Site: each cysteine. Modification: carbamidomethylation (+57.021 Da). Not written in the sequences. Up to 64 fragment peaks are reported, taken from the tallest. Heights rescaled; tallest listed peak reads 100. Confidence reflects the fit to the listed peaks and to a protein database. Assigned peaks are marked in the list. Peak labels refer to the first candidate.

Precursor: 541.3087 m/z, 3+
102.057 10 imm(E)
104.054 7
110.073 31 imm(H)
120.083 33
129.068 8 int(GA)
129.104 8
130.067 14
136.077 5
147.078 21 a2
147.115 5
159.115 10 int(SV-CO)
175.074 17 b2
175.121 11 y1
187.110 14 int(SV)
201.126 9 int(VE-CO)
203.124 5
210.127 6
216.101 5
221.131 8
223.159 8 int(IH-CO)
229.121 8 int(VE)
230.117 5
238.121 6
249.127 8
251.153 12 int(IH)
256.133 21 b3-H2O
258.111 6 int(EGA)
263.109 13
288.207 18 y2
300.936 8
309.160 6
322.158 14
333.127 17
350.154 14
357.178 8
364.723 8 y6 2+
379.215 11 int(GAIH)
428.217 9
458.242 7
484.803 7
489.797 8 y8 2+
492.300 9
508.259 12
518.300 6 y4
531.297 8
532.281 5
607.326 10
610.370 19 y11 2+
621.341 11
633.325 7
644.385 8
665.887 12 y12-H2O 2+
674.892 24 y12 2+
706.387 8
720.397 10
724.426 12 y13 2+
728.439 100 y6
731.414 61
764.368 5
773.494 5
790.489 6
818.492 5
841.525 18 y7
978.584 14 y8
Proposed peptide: SSVEGAIHIPLTELR (prob. 0.99)
PTMs: none; Calculated monoisotopic mass: 1620.8835 Da; Precursor mass error: +12.8 ppm; Bond coverage: 9 of 14; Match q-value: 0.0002; Protein match: FAD-dependent oxidoreductase (RAK27_04325, A0AAW9K357); Protein positions: 486-500; Organism: Carnobacterium maltaromaticum; Measured neutral mass: 1620.904 Da

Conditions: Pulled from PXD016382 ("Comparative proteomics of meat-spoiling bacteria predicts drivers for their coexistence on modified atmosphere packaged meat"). Sample details: material: bacterial cells; medium: meat simulation medium; time: exponential growth phase. The proteins underwent trypsin digestion. The fragmentation method was HCD, and the measurements were made on Q Exactive HF-X.